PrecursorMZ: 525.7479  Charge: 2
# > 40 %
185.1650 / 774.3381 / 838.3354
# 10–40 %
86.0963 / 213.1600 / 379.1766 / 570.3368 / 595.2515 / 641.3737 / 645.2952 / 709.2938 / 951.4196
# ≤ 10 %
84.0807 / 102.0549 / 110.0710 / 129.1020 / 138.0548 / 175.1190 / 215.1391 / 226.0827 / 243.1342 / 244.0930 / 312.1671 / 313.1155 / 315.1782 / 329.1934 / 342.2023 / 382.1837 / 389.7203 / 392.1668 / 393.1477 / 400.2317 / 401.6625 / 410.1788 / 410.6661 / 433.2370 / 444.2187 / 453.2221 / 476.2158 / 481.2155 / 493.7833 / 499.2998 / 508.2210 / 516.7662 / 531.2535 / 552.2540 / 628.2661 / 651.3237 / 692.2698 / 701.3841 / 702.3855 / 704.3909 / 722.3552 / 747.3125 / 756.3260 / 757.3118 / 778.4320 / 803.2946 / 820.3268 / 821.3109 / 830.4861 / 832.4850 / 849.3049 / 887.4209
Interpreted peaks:
ion	m/z
y1 +R	175.1190
y3 +GM(ox)	379.1766
y4 +E	508.2210
y5 +S	595.2515
y6 +N	709.2938
y7 +E	838.3354
y8 +I	951.4196
y8^2	476.2158
b2 +VI	213.1600
b3 +E	342.2023
y3-CH4SO	315.1782
y4-CH4SO	444.2187
y5-CH4SO	531.2535
y6-CH4SO	645.2952
y6-NH3	692.2698
y7-CH4SO	774.3381
y7-H2O	820.3268
y7-NH3	821.3109
y7-H2O^2	410.6661
y8-CH4SO	887.4209
a2	185.1650
int IE-CO	215.1391
int EN-H2O	226.0827
int IE	243.1342
int EN	244.0930
immonium L/I	86.0963
immonium E	102.0549
Peptide candidates:
1) VIENSEGM(ox)R | almost certain
PTMs: oxidation on M8; Elemental formula: C41H71N13O17S; Calculated monoisotopic mass: 1049.4812 Da; Error: +0.1 ppm; Share of listed intensity explained: 78%; Bonds covered: 7 of 8; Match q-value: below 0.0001; From protein: Heat shock protein (TGME49_251780, A0A125YYP6); Precursor neutral mass: 1049.481 Da; Order taken from the database: G7-M8

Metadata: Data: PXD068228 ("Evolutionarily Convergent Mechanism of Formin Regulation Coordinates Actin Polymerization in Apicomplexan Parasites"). The sample was obtained from Toxoplasma gondii ME49. Sample conditions: strain: ME49; extract: in-gel tryptic digest. Protease used: trypsin. Spectra from Orbitrap Eclipse.